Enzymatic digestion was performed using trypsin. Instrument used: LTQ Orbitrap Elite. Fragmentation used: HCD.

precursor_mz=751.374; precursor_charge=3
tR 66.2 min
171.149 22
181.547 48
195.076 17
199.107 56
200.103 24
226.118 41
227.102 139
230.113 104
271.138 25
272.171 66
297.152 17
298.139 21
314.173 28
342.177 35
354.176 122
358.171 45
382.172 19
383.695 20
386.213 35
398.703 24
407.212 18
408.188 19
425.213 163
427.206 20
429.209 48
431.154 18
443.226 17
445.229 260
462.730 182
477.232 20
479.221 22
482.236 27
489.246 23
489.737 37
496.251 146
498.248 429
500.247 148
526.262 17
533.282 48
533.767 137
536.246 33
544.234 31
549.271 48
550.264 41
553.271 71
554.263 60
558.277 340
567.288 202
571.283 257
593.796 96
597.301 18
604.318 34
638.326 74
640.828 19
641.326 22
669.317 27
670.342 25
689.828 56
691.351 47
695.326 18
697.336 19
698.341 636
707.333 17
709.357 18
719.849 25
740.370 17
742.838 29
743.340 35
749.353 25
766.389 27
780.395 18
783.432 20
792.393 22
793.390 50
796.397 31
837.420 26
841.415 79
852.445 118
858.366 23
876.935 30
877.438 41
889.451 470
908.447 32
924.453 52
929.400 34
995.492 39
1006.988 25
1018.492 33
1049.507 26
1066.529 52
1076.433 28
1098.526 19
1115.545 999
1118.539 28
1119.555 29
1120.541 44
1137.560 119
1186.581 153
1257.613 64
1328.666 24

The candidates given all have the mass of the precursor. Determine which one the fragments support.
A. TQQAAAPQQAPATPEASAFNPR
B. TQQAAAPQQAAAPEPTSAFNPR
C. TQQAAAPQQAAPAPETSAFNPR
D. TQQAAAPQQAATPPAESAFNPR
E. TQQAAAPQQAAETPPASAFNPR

It is B, TQQAAAPQQAAAPEPTSAFNPR. A count of matched b and y ions gives 17 for A, 27 for B, 22 for C, 20 for D and 20 for E.

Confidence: confident, 99%
Peak assignments:
199.107 int PT
200.103 int QA
226.118 int PQ
227.102 int PE
230.113 b2
271.138 int QAA
272.171 y2
298.139 int APE
342.177 int QAAA
354.176 int PQQ
358.171 b3
386.213 y3
425.213 int APQQ
429.209 b4
445.229 y8^2+
482.236 b5-H2O
496.251 int PQQAA
500.247 b5
533.282 y4
549.271 y10-H2O^2+
553.271 b6-H2O
558.277 y10^2+
567.288 int PQQAAA
571.283 b6
593.796 y11^2+
604.318 y5
691.351 y6
719.849 y14-H2O^2+
792.393 y7
796.397 b8
841.415 y16^2+
876.935 y17^2+
877.438 y17^2+ M+1
889.451 y8
924.453 b9
995.492 b10
1018.492 y9
1049.507 b11-NH3
1066.529 b11
1098.526 y10-NH3
1115.545 y10
1119.555 b12-H2O
1120.541 b12-NH3
1137.560 b12
1186.581 y11
1257.613 y12
1328.666 y13